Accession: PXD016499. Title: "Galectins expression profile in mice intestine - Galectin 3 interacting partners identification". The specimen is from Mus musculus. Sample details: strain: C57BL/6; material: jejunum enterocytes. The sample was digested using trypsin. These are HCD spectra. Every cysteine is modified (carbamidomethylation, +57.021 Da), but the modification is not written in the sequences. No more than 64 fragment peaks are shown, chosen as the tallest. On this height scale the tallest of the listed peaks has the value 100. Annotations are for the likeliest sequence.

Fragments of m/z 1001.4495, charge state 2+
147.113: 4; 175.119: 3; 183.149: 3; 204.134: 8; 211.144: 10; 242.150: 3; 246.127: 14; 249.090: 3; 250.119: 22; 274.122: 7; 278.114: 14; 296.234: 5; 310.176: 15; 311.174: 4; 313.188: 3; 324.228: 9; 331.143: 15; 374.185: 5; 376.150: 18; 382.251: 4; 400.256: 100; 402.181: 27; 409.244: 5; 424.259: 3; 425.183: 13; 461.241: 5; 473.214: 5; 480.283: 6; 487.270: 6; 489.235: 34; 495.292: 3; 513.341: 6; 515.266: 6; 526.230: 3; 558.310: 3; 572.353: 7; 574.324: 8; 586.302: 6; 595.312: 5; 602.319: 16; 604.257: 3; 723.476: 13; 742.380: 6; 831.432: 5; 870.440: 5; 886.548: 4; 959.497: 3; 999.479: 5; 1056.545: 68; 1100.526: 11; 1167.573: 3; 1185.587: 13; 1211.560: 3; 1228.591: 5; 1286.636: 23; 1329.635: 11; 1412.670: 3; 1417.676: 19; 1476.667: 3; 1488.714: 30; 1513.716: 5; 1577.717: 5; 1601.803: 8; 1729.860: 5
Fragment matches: 147.11 (y1 +K), 310.18 (y2 +Y), 409.24 (y3 +V), 480.28 (y4 +A), 595.31 (y5 +D), 742.38 (y6 +F), 870.44 (y7 +Q), 999.48 (y8 +E), 1100.53 (y9 +T), 1228.59 (y10 +Q), 1329.64 (y11 +T), 1476.67 (y12 +M(+15.99)), 1577.72 (y13 +T), 278.11 (b2 +NY), 425.18 (b3 +F), 526.23 (b4 +T), 1211.56 (y10-17), 1412.67 (y12-64), 1513.72 (y13-64), 250.12 (a2)
Proposed peptide: NYFTM(+15.99)TQTEQFDAVYK
Assignment confidence: very strong, 99%
PTMs: oxidation on M5
Molecular formula: C90H128N20O30S
Calculated mass: 2000.8826 Da
Precursor error: +0.9 ppm
Matched intensity: 22%
Backbone bonds with an ion: 14 of 15
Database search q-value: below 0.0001
Observed mass: 2000.884 Da
Order taken from the database: N1-Y2
Further peaks fit a co-eluting peptide: CIGAIAMTEPGAGSDLQGVR/2 at m/z 1001.99, with 175.12 (y1), 274.12 (b2), 331.14 (b3), 402.18 (b4), 515.27 (b5), 572.35 (y5), 586.30 (b6), 831.43 (y8), 959.50 (y10), 1056.55 (y11), 1185.59 (y12), 1286.64 (y13), 1417.68 (y14), 1488.71 (y15), 1601.80 (y16), 1729.86 (y18)